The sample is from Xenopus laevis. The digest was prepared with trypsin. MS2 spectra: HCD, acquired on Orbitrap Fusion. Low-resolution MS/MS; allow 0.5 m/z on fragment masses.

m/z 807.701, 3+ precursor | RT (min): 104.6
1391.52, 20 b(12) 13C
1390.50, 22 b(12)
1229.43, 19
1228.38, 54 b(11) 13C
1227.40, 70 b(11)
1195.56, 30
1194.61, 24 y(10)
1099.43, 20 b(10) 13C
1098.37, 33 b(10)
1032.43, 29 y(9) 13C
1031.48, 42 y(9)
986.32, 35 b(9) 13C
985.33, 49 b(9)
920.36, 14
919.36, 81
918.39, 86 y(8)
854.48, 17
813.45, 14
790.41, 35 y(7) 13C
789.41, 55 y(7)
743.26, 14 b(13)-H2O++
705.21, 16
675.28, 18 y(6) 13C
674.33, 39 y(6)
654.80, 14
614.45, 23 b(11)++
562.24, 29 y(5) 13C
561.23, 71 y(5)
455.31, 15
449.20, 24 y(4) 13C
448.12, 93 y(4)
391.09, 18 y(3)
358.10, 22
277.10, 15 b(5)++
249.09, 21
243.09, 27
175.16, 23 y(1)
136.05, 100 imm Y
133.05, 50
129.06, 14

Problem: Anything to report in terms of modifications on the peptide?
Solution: No modifications to list.

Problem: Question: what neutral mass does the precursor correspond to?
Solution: Multiplying (m/z − 1.00728) by 3 gives a neutral mass of 2420.081 Da.

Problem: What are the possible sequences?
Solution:
* GQTEHDEGMLEYLEDIIGSER (99%)